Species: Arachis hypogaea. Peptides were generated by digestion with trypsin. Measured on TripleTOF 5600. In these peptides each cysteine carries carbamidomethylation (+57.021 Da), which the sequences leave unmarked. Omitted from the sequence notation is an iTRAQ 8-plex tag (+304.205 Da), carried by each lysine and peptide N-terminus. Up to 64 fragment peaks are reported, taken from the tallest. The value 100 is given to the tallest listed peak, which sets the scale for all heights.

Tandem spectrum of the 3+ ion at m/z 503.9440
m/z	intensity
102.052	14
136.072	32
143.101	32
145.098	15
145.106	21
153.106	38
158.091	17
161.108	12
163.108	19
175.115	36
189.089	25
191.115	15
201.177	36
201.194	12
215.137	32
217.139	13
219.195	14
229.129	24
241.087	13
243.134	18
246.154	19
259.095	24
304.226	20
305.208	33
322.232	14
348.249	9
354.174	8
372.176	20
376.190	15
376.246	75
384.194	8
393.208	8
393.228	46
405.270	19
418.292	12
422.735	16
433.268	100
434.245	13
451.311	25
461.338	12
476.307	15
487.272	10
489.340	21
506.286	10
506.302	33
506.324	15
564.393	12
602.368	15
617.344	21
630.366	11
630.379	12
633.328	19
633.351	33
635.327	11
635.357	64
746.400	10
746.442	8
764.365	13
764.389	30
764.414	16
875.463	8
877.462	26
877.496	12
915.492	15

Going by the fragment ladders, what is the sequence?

The neutral mass is 1508.810 Da for the 3+ precursor at m/z 503.9440.

y ions, from the C-terminus, starting at water plus a proton (19.018):
y1 175.115: +156.097 = R
y2 246.154: +71.039 = A
y3 393.228: +147.074 = F
y4 506.302: +113.074 = L/I
y5 635.357: +129.055 = E
y6 764.389: +129.032 = E
y7 877.462: +113.073 = L/I
From the last y ion to the whole peptide (MH+): 632.36 = residues left unassigned

b ions in order from the N-terminus, measured from a proton (1.007):
b1 433.268: +432.261 = Q with the terminal +304.21
b3 633.351: +200.083 = tentatively A + E, order unknown
b4 746.442: +113.091 = L/I

Reading, N- to C-terminus: Q<gap 200.083>LEELFAR (unresolved stretches are given as masses). Any L could be I.

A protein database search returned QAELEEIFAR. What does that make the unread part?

The gap of 200.083 is AE, calculated 200.080.
Whole peptide: calculated 1508.814 Da, measured 1508.810.

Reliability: almost certain
Peak labels:
175.115: y1
246.154: y2
393.228: y3
506.302: y4
635.357: y5
764.389: y6
877.462: y7
433.268: b1
633.351: b3
746.442: b4
875.463: b5
158.091: y1-NH3
229.129: y2-NH3
376.190: y3-NH3
617.344: y5-H2O
746.400: y6-H2O
487.272: b2-NH3
405.270: a1
476.307: a2
372.176: internal ELE
102.052: immonium E
305.208: cleaved tag